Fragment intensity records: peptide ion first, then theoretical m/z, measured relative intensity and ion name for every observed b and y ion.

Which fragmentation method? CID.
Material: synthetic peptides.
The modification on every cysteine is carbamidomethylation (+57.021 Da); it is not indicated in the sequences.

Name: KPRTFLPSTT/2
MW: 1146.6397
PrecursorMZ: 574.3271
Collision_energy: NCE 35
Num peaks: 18
221.1132 5 y2
226.1550 2 b2
372.2318 1 b6++
382.2561 2 b3
405.1980 46 y4
420.7581 16 b7++
464.2742 16 b8++
483.3038 3 b4
510.2797 2 y9++
514.7980 78 b9++
518.2820 5 y5
630.3722 6 b5
743.4563 100 b6
840.5090 2 b7
922.4993 3 y8
927.5411 6 b8
1019.5520 12 y9
1028.5887 1 b9

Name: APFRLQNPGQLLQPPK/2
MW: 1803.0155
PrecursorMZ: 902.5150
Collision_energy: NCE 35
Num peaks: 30
341.2183 27 y3
469.2769 3 y4
472.2667 1 b4
555.2961 3 b10++
582.3610 1 y5
585.3508 3 b5
610.3433 2 y11++
611.8382 5 b11++
668.3802 3 b12++
695.4450 3 y6
713.4093 7 b6
732.4095 6 b13++
744.9359 5 y13++
780.9359 4 b14++
818.4701 5 y14++
823.5036 3 y7
827.4523 22 b7
829.4623 5 b15++
866.9965 8 y15++
880.5251 30 y8
924.5050 1 b8
977.5778 12 y9
981.5265 3 b9
1091.6207 6 y10
1109.5851 5 b10
1219.6793 2 y11
1222.6691 4 b11
1335.7532 14 b12
1463.8118 100 b13
1560.8645 2 b14

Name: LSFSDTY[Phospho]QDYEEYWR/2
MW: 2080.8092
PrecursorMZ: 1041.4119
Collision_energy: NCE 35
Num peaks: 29
361.1983 17 y2
524.2616 45 y3
530.7222 1 y7++
550.2507 9 b5
651.2985 6 b6
653.3042 27 y4
716.2663 2 y9++
766.7901 5 y10++
782.3468 68 y5
824.3036 11 y11++
867.8196 27 y12++
894.3281 16 b7
941.3538 84 y13++
945.4101 74 y6
984.8698 22 y14++
1022.3867 100 b8
1060.4370 63 y7
1137.4136 27 b9
1188.4956 76 y8
1300.4769 13 b10
1429.5195 14 b11
1431.5253 54 y9
1532.5730 54 y10
1558.5621 31 b12
1647.5999 21 y11
1721.6255 13 b13
1734.6320 12 y12
1881.7003 2 y13
1907.7047 12 b14

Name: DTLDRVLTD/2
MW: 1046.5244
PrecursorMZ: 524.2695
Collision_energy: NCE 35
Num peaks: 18
217.0819 11 b2
235.0925 43 y2
301.1506 1 b5++
330.1660 4 b3
348.1765 9 y3
407.2269 7 b7++
416.2322 11 y7++
445.1929 7 b4
447.2449 9 y4
457.7507 63 b8++
466.7560 11 y8++
601.2940 13 b5
603.3461 7 y5
700.3624 25 b6
718.3730 29 y6
813.4465 100 b7
831.4570 16 y7
914.4942 13 b8

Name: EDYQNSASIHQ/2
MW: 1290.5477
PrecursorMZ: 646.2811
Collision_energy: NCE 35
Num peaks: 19
245.0768 4 b2
284.1353 43 y2
397.2194 14 y3
408.1401 5 b3
442.7147 7 y8++
484.2514 100 y4
524.2463 29 y9++
536.1987 5 b4
555.2885 38 y5
573.2465 3 b10++
581.7598 2 y10++
737.2737 4 b6
756.3635 56 y7
808.3108 14 b7
884.4221 12 y8
895.3428 2 b8
1008.4269 6 b9
1047.4854 5 y9
1145.4858 5 b10

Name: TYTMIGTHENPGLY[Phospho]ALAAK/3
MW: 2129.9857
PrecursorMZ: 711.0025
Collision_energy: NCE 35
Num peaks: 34
237.1577 8 y5++
265.1183 7 b2
366.1660 2 b3
402.2711 1 y4
415.2146 1 y7++
443.7253 1 y8++
473.3082 11 y5
492.2517 54 y9++
497.2065 2 b4
517.7342 1 b9++
549.2732 3 y10++
574.7557 7 b10++
610.2905 5 b5
613.7945 3 y11++
623.2820 7 b11++
651.7928 2 b12++
667.3120 4 b6
682.3239 12 y12++
716.3379 2 y6
732.8478 4 y13++
761.3585 37 y14++
768.3597 6 b7
817.9005 26 y15++
829.4219 20 y7
865.3682 2 b15++
883.4208 20 y16++
886.4434 15 y8
921.9102 4 b16++
933.9446 100 y17++
957.4288 2 b17++
983.4962 10 y9
992.9474 4 b18++
1034.4612 1 b9
1148.5040 19 b10

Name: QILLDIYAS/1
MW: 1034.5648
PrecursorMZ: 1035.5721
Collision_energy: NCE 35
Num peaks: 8
468.3181 4 b4
568.2613 5 y5
583.3450 17 b5
681.3454 5 y6
696.4291 44 b6
794.4294 8 y7
859.4924 59 b7
930.5295 100 b8

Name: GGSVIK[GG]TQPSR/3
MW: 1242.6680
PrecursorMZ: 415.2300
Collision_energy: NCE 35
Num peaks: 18
180.1055 7 y3++
202.0822 1 b3
244.1348 2 y4++
262.1510 2 y2
294.6586 7 y5++
301.1506 5 b4
328.6899 2 b6++
359.2037 100 y3
379.2138 3 b7++
443.2431 33 b8++
472.2696 50 y7++
487.2623 7 y4
521.8038 5 y8++
565.3198 5 y9++
588.3100 4 y5
656.3726 5 b6
757.4203 1 b7
885.4789 2 b8